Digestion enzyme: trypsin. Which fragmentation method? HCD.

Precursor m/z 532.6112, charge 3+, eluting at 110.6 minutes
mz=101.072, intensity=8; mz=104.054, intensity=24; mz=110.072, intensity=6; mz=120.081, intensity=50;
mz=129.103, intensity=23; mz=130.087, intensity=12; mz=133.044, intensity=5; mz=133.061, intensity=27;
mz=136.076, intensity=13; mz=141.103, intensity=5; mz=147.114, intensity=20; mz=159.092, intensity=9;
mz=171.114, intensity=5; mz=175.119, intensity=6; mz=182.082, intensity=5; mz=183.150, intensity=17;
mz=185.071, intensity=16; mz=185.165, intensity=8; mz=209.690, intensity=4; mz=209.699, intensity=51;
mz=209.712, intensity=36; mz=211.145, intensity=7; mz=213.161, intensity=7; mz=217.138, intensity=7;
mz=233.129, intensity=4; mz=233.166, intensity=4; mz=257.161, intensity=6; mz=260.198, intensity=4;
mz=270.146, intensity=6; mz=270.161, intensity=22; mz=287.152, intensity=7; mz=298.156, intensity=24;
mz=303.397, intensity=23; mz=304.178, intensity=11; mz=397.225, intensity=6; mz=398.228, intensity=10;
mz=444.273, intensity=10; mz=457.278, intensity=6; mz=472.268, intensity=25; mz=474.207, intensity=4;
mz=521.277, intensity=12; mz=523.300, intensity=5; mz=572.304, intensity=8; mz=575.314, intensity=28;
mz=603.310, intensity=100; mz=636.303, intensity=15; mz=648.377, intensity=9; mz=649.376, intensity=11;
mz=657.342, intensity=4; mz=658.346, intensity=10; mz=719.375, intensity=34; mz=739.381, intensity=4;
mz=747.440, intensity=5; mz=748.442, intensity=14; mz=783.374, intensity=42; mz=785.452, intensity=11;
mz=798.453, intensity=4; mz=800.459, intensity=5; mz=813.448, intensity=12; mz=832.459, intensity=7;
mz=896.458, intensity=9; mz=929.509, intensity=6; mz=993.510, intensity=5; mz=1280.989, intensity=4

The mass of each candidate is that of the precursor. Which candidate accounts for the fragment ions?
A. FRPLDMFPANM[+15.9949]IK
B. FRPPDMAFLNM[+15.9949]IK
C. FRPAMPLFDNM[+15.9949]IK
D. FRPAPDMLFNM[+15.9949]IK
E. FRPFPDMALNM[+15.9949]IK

Option C. Tally of matched b and y ions: 4 for A, 4 for B, 11 for C, 5 for D and 4 for E.

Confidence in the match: firm, 99%
Peak annotations: Imm-M (104.054), Imm-F (120.081), y1-H2O (129.103), y1-NH3 (130.087), y1 (147.114), y2 (260.198), b2-NH3 (287.152), b2 (304.178), a4 (444.273), y4-CH4SO (457.278), b4 (472.268), y4 (521.277), y5-CH4SO (572.304), a5 (575.314), b5 (603.310), y5 (636.303), internal PAMPLF (657.342), y6-CH4SO (719.375), y6 (783.374), a7 (785.452), b7 (813.448), y7-CH4SO (832.459), y7 (896.458), y8-CH4SO (929.509), y8 (993.510)